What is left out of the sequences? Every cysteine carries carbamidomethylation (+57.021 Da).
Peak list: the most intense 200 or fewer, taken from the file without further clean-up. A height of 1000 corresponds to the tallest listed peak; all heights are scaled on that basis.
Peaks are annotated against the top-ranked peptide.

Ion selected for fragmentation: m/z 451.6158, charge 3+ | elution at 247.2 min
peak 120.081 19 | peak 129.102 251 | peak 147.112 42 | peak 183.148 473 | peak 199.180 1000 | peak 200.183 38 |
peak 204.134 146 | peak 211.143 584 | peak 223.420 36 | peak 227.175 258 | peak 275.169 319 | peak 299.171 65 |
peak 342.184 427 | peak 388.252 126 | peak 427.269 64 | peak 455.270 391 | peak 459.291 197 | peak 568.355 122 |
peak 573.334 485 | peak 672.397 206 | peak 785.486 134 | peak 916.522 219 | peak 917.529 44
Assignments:
199.180  a2
211.143  internal IP
573.334  y6
183.148  internal IP-CO
342.184  internal PLM
455.270  internal IPLM
275.169  y3
227.175  b2
129.102  y1-H2O
916.522  y9
672.397  y7
459.291  y5
204.134  y2
785.486  y8
388.252  y4
568.355  b5
299.171  internal NAL
917.529  y9 isotope
147.112  y1
200.183  a2 isotope
Sequence: LIPLMIVNALAGK 0.99
Modifications: none | Monoisotopic mass: 1351.8261 Da | Precursor error: -0.4 ppm | Matched intensity: 98% | Bonds covered: 10 of 12 | Source protein: dTDP-glucose 4,6-dehydratase (rffG, Q88LZ1) | Location: 198-210

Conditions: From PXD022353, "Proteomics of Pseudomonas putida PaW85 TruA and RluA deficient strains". Origin (species): Pseudomonas putida KT2440. Sample conditions: strain: PaW85 (KT2440 isogenic); material: whole cells; genotype: rluA deletion; medium: M9 glucose + casamino acids; time: mid-log phase. Proteolysis: trypsin. The peptides were measured on LTQ Orbitrap XL.